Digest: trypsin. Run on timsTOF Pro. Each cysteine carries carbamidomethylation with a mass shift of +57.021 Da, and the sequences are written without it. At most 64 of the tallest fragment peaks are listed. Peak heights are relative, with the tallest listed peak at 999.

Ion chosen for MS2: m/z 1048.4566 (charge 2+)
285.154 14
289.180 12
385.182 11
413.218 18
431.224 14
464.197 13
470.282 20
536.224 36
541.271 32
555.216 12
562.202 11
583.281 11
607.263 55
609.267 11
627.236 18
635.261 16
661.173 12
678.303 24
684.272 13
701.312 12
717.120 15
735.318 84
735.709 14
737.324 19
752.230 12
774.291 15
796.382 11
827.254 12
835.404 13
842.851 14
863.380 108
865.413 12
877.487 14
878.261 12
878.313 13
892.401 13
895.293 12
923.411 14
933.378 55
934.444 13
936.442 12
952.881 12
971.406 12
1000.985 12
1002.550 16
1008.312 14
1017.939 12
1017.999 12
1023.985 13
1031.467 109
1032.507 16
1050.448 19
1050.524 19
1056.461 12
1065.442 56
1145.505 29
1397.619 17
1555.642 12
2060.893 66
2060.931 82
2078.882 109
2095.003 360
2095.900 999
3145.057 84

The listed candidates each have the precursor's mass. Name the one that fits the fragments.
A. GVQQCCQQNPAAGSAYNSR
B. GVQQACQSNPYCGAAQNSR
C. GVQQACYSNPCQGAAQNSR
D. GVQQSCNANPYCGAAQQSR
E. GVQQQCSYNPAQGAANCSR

Option E. The b and y ion matches total 2 for A, 3 for B, 2 for C, 3 for D and 13 for E.

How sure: very strong, 99%
Ions assigned: 536.224 y4 | 607.263 y5 | 678.303 y6 | 735.318 y7 | 863.380 y8 | 1031.467 y10 | 1145.505 y11 | 1555.642 y14 | 285.154 b3 | 413.218 b4 | 541.271 b5 | 701.312 b6 | 1065.442 b9 | 684.272 b6-NH3 | 933.378 b8-H2O | 2095.900 prec | 385.182 int(QQQ)